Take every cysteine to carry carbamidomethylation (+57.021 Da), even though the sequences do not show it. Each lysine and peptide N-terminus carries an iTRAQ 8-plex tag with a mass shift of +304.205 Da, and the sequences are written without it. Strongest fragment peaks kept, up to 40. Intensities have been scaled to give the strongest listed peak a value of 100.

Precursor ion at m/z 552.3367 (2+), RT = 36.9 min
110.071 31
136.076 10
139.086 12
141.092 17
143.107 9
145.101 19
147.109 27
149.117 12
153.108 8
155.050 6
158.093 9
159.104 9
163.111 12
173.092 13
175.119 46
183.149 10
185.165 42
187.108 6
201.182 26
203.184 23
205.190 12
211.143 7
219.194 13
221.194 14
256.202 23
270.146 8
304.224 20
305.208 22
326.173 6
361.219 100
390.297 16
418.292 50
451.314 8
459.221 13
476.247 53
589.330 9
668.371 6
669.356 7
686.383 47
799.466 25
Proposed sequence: LPIN[+0.9840]SVR (prob. 0.98)
PTMs: deamidation on N4 | Calculated monoisotopic mass: 1102.6653 Da | Backbone bonds with an ion: 5 of 6 | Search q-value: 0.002 | Order not shown by the fragments: S5-V6
Peak assignments:
110.071 31 unknown
136.076 10 unknown
139.086 12 unknown
141.092 17 unknown
143.107 9 unknown
145.101 19 unknown
147.109 27 unknown
149.117 12 unknown
153.108 8 unknown
155.050 6 unknown
158.093 9 y1-NH3
159.104 9 unknown
163.111 12 unknown
173.092 13 unknown
175.119 46 y1
183.149 10 PI-CO internal
185.165 42 unknown
187.108 6 SV internal
201.182 26 unknown
203.184 23 unknown
205.190 12 unknown
211.143 7 PI internal
219.194 13 unknown
221.194 14 unknown
256.202 23 unknown
270.146 8 unknown
304.224 20 unknown
305.208 22 unknown
326.173 6 PIN[+0.9840] internal
361.219 100 y3
390.297 16 unknown
418.292 50 b1
451.314 8 unknown
459.221 13 y4-NH3
476.247 53 y4
589.330 9 y5
668.371 6 y6-H2O
669.356 7 y6-NH3
686.383 47 y6
799.466 25 unknown

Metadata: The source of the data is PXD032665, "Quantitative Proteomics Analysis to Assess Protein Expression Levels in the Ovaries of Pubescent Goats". Species of origin: Capra hircus. Sample details: strain: Anhui white goat; material: ovary; itraq mix: prepubertal and pubertal ovaries. Enzyme used for proteolysis: trypsin. Data were collected on Q Exactive HF.